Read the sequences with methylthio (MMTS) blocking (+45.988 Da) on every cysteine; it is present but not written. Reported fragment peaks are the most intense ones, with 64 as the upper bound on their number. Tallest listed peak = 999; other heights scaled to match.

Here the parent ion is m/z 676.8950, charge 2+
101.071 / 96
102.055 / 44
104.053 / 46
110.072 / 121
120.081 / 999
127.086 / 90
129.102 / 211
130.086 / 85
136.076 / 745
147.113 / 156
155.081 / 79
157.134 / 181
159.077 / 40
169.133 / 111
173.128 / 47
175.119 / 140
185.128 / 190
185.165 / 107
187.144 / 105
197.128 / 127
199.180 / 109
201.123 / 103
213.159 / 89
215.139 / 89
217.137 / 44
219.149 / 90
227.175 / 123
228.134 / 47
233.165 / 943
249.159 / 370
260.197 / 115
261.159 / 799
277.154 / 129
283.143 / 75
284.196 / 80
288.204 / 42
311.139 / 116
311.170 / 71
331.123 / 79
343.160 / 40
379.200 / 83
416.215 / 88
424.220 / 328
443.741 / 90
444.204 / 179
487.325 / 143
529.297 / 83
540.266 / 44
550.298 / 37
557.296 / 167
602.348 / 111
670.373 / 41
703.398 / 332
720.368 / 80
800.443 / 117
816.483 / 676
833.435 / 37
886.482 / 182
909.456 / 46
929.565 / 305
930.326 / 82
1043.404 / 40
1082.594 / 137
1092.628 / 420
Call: LFYILTDNILK
Assignment confidence: secure, 99%
Could also be: none close
Modifications: none; Elemental formula: C66H105N13O17; Calculated mass: 1351.7751 Da; Mass error: +0.2 ppm; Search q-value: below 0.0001; Species: Saccharomyces cerevisiae; Residues the ladder does not order: L1-F2, N8-I9
Interpreted peaks: imm F 120.081, a2+ 233.165, b2+ 261.159, imm Y 136.076, y7+ 816.483, y9+ 1092.628, internal YI-CO 249.159, y6+ 703.398, b3+ 424.220, y8+ 929.565, y1-H2O+ 129.102, y1+ 147.113, y4+ 487.325, internal YI 277.154, internal LT-H2O 197.128, internal IL 227.175, internal FY 311.139, y2+ 260.197, y5+ 602.348, internal IL-CO 199.180, internal LT-CO 187.144, internal LT 215.139, y1-NH3+ 130.086, internal TDN 331.123, internal FY-CO 283.143, internal NI 228.134, internal DNI 343.160

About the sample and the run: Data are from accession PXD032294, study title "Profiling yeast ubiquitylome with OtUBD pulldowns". The sample was obtained from Saccharomyces cerevisiae. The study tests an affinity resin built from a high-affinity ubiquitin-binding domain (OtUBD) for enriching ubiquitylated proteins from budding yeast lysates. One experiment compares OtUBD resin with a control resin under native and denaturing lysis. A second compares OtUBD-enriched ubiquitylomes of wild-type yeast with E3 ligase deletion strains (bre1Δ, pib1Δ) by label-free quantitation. Conditions of this sample: material: whole cell lysate, affinity pulldown eluate; medium: YPD; time: mid-exponential phase. Protease for the digest: trypsin. The peptides were measured on Q Exactive.